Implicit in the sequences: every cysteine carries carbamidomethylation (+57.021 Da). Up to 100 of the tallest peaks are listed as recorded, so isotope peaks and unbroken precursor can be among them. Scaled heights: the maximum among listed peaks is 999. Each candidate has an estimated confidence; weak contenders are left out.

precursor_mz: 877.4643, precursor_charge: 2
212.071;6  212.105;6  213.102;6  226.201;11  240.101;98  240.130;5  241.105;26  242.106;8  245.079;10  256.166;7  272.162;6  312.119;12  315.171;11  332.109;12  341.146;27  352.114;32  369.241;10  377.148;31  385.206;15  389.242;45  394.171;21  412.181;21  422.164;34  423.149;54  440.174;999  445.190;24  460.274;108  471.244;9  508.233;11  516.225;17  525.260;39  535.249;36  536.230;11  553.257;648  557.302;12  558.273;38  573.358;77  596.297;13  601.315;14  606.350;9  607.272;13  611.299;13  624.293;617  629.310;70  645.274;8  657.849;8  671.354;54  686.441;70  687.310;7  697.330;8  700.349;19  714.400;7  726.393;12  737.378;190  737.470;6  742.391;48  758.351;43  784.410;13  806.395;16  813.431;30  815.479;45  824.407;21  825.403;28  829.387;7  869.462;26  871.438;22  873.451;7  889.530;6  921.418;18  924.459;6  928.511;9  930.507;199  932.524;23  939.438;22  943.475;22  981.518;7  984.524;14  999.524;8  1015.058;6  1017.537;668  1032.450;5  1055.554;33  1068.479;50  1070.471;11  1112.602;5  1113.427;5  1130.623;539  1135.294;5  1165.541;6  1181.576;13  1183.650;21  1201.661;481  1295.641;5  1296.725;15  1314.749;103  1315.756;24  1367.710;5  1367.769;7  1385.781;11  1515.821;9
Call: [-17.0265]-QQEALALSDELIAELK (prob. 99%)
Modifications: cyclisation to pyroglutamate on the N-terminus | Share of listed intensity explained: 85% | Bond coverage: 11 of 15 | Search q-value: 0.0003 | Stretches of unproven order: Q1-E3, E14-K16
Peak annotations:
m/z 212.11: a2
m/z 256.17: internal-ALA
m/z 332.11: internal-SDE
m/z 341.15: a3
m/z 352.11: b3-NH3
m/z 385.21: internal-EALA
m/z 389.24: y3
m/z 412.18: a4
m/z 422.16: b4-H2O
m/z 423.15: b4-NH3
m/z 440.17: b4
m/z 445.19: internal-LSDE
m/z 460.27: y4
m/z 471.24: internal-DELI
m/z 525.26: a5
m/z 535.25: b5-H2O
m/z 536.23: b5-NH3
m/z 553.26: b5
m/z 557.30: y10-NH3^2
m/z 573.36: y5
m/z 596.30: a6
m/z 607.27: b6-NH3
m/z 624.29: b6
m/z 686.44: y6
m/z 737.38: b7
m/z 806.40: b8-H2O
m/z 813.43: y15-NH3^2
m/z 815.48: y7
m/z 824.41: b8
m/z 921.42: b9-H2O
m/z 930.51: y8
m/z 939.44: b9
m/z 999.52: y9-H2O
m/z 1017.54: y9
m/z 1068.48: b10
m/z 1112.60: y10-H2O
m/z 1130.62: y10
m/z 1181.58: b11
m/z 1183.65: y11-H2O
m/z 1201.66: y11
m/z 1296.73: y12-H2O
m/z 1314.75: y12
m/z 1315.76: y12 13C
m/z 1367.77: y13-H2O
m/z 1385.78: y13

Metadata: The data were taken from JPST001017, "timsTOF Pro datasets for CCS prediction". The analysed material came from Escherichia coli. Sample details: run type: fraction series; extract: tryptic digest, SCX StageTip fractionation; fraction: SCX fraction 1. Digestion: trypsin. Analysis was carried out on timsTOF Pro.